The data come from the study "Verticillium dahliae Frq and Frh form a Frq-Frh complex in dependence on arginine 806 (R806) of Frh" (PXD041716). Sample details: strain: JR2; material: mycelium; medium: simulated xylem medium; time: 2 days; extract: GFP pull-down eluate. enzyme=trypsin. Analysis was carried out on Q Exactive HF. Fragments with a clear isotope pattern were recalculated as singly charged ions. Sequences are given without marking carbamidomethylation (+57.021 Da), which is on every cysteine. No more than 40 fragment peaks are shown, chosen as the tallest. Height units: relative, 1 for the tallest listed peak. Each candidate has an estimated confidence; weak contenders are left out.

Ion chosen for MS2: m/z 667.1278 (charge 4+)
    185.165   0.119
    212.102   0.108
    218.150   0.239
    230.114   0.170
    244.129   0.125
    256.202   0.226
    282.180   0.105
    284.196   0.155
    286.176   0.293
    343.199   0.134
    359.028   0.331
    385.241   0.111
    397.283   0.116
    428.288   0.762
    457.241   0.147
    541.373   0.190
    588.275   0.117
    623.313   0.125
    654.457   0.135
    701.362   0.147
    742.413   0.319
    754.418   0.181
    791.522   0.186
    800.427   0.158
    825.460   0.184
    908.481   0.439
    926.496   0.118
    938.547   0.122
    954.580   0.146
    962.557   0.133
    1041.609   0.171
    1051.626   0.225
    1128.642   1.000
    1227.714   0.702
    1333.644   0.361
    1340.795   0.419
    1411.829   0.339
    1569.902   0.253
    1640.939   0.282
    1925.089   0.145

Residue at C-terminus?
Lysine, K.

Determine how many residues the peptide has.
26 residues long.

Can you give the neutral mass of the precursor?
Mass (neutral) 2664.482 Da, computed as (m/z − 1.00728) × 4.

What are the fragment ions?
212.102  int. NP
218.150  y2
230.114  int. ASA
244.129  int. DK
282.180  int. PIA
284.196  int. AIV
286.176  b3
343.199  int. VDK
385.241  b4
428.288  y4
457.241  int. VDKN
541.373  y5
654.457  y6
742.413  b7
791.522  y7
908.481  b9-H2O
926.496  b9
954.580  y8
962.557  y19²⁺
1041.609  y9
1128.642  y10
1227.714  y11
1340.795  y12
1411.829  y13
1569.902  y15
1640.939  y16

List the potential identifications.
1. TAIVDKNPSVASAALVSSYHLLPIAK [99%]

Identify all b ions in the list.
b3, b4, b7 and b9.

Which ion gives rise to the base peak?
Identity of m/z 1128.642: y10 - the last 10 residues (SSYHLLPIAK), charge 1+.

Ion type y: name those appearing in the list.
y2, y4, y5, y6, y7, y8, y9, y10, y11, y12, y13, y15, y16 and y19.